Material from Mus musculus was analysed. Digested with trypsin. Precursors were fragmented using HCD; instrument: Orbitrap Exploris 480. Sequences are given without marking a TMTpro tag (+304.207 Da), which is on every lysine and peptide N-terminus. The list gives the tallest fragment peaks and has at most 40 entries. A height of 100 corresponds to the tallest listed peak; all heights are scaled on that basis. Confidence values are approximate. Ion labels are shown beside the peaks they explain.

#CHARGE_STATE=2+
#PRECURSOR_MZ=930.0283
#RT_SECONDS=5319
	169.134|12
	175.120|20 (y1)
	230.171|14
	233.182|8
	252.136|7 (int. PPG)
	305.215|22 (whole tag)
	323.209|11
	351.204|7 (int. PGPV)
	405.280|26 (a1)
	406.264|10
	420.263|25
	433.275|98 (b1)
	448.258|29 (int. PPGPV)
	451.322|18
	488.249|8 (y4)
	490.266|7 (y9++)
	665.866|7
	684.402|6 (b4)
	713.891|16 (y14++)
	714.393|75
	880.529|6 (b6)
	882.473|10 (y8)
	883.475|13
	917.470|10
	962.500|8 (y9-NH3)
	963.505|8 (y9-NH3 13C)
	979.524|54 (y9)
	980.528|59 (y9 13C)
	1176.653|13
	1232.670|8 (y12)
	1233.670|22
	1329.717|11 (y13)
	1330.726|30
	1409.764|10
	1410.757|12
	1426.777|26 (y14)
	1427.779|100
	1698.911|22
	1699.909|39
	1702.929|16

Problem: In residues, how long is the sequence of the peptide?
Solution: Peptide length = 15 residues.

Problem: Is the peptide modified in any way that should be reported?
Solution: Nope.

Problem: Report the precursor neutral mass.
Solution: Subtract 1.00728 from the m/z and multiply the result by 2: 1858.042 Da.

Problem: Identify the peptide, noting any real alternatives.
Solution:
  QPPGPVPPPSLPSER (confidence 0.99)

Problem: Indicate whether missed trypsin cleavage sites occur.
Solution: There are none.